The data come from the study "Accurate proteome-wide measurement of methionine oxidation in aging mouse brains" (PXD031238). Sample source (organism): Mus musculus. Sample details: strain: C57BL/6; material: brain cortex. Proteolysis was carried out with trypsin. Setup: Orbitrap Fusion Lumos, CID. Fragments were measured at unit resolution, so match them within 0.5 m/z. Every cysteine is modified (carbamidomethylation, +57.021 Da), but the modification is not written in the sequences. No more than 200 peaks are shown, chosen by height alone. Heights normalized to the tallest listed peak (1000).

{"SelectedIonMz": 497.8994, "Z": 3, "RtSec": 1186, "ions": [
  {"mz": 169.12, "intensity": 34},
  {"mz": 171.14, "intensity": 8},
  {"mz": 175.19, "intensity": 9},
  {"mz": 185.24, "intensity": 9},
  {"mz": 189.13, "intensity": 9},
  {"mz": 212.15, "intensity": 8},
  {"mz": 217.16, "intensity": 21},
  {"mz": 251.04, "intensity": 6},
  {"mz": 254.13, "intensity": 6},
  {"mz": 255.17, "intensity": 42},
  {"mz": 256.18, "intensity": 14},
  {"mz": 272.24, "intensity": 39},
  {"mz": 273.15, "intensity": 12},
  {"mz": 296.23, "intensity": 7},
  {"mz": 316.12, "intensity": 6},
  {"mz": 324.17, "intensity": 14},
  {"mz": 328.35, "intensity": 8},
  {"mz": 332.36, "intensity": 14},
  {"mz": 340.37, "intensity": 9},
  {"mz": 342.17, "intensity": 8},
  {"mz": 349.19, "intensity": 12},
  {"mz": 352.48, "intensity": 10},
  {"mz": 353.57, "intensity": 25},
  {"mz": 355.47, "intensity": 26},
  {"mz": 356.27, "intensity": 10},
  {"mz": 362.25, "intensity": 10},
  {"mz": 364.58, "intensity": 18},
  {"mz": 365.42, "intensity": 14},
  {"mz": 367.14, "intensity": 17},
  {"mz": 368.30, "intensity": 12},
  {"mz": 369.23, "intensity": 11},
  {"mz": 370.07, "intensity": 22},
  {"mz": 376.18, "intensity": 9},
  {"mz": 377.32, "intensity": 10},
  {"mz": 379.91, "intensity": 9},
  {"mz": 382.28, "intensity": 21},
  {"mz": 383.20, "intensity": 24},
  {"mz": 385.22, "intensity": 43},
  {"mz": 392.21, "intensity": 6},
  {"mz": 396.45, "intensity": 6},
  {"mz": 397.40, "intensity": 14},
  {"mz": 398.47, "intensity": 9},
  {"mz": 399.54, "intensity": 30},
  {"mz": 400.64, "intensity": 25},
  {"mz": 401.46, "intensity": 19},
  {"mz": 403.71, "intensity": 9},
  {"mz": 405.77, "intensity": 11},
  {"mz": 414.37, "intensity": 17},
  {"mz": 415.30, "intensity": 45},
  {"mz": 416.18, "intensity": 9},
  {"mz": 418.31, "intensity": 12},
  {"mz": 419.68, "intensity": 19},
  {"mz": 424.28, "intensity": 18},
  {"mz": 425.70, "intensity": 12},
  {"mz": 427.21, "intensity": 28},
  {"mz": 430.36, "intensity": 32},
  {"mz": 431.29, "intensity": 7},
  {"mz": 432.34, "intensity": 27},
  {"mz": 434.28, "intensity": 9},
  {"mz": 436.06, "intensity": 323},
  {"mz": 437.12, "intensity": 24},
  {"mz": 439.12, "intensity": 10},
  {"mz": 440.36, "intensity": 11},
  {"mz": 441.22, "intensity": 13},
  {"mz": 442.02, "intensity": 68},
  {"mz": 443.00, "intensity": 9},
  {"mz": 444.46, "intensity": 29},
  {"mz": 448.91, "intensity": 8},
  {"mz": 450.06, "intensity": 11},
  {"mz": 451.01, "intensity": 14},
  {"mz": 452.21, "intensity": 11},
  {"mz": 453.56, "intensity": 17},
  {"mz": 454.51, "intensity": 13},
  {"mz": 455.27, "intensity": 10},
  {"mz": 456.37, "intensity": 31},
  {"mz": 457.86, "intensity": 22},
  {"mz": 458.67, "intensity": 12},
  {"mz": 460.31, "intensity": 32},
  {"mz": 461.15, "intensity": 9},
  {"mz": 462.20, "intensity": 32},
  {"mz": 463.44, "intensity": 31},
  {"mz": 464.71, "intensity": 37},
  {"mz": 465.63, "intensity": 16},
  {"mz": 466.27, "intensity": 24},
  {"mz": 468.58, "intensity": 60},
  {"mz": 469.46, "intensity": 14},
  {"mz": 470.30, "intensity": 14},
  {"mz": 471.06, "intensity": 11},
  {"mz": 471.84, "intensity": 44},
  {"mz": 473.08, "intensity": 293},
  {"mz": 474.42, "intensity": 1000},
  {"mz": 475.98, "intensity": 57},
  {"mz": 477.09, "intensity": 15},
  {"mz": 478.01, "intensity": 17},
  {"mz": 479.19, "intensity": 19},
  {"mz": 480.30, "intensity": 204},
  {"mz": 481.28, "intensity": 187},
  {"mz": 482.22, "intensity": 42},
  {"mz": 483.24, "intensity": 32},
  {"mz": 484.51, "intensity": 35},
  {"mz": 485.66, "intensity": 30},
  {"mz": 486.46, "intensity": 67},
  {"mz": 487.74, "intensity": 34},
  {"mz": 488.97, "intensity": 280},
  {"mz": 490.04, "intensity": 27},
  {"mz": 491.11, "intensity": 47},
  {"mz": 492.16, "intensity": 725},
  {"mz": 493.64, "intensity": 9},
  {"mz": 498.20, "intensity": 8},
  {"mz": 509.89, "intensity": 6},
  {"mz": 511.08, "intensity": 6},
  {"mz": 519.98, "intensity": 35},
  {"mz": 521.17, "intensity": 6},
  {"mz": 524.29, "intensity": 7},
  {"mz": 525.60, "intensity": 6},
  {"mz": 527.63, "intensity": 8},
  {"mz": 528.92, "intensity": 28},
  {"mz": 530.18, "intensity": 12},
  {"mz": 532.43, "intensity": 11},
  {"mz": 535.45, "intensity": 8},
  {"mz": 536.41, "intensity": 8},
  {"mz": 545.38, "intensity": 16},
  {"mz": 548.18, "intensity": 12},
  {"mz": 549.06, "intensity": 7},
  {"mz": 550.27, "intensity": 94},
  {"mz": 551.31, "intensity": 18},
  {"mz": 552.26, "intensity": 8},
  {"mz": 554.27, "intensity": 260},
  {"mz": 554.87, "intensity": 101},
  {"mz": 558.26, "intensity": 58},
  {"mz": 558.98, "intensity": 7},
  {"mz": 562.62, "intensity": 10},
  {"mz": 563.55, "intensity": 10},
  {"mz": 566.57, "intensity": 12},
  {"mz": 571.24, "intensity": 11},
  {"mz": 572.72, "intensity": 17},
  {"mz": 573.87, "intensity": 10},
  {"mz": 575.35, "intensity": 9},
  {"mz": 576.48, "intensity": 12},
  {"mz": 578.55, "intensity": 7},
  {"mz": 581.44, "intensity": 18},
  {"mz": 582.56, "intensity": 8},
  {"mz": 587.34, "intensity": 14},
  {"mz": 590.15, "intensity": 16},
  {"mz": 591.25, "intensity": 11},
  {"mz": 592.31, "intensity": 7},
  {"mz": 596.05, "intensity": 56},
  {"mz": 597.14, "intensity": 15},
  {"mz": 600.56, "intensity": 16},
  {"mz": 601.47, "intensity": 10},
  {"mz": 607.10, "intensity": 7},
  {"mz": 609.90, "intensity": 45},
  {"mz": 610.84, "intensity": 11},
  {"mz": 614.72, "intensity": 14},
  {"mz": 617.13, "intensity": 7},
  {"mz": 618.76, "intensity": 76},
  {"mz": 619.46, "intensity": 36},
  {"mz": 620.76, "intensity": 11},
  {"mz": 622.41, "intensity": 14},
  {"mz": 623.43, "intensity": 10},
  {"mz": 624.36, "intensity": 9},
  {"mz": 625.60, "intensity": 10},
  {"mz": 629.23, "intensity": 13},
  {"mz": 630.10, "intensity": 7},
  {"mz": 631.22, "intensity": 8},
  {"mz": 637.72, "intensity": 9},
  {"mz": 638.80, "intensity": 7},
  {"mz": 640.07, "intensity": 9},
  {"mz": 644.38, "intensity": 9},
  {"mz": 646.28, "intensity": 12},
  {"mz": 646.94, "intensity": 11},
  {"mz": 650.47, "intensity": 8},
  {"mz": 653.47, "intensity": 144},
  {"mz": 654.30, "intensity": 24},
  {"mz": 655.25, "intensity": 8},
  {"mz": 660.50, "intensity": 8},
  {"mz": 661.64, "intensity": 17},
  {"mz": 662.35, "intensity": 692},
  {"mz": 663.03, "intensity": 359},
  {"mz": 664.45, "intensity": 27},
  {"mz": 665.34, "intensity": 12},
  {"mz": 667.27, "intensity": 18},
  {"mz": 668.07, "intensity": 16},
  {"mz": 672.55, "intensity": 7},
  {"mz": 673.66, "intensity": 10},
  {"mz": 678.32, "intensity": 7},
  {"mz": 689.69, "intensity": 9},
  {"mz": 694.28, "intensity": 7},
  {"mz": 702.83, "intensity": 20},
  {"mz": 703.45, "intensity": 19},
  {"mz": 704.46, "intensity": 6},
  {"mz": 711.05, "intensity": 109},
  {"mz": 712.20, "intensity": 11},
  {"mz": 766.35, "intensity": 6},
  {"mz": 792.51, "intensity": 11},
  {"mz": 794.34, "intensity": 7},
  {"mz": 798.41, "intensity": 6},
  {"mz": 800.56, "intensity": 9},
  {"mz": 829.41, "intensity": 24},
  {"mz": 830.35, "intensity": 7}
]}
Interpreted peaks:
ion	m/z
y4	436.06
y5 +N	550.27
y6 +L	663.03
y9 2+ +GSH	473.08
y10 2+ +Y	554.27
y12 2+ +SE	662.35
y13 2+ +P	711.05
y13 3+	474.42
b2 +AP	169.12
y12-H2O 2+	653.47
parent-H2O 3+	492.16
y4 M+1	437.12
y5 M+1	551.31
Assignment: APSEYGSHLNSSSR - almost certain, 99%
PTMs: none | Molecular formula: C61H94N20O24 | Precursor mass error: +0.9 ppm | Bonds covered: 7 of 13 | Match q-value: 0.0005 | Precursor neutral mass: 1490.676 Da